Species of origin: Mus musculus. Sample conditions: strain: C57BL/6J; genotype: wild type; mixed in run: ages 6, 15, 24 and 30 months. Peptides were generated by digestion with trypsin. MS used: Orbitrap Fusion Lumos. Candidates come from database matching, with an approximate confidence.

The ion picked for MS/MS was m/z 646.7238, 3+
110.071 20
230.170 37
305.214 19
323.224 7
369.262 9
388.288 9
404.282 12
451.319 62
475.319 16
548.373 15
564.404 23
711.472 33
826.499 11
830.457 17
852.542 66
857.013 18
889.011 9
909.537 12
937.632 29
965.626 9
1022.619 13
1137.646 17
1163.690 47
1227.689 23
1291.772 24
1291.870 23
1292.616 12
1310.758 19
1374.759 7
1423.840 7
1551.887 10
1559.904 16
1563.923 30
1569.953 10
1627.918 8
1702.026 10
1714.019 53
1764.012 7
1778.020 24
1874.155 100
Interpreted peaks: b2 at 852.54, y1 at 451.32, b5-CH4SO at 1163.69, y3 at 711.47, a3 at 937.63, b5 at 1227.69, y2 at 564.40, whole tag at 305.21, b6-CH4SO at 1310.76, y7-CH4SO at 1137.65, y6-CH4SO at 1022.62, y5-CH4SO at 909.54, y4 at 826.50, b3 at 965.63, b1^2 at 369.26, b6 at 1374.76, b7-CH4SO at 1423.84
Candidate sequences: {"[+304.2071]-K[+304.2071]DIM[+15.9949]DFLK[+304.2071]": "99%"}
Modified residues: a TMTpro tag on the N-terminus, a TMTpro tag on K1, oxidation on M4 and a TMTpro tag on K8
Elemental formula: C70[13C]21H151N13[15N]6O23S
Monoisotopic mass: 1937.1478 Da
Precursor mass error: +0.9 ppm
Share of listed intensity explained: 45%
Cleavages seen: 7 of 7
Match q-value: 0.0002
Neutral mass: 1937.150 Da
Residues the ladder does not order: none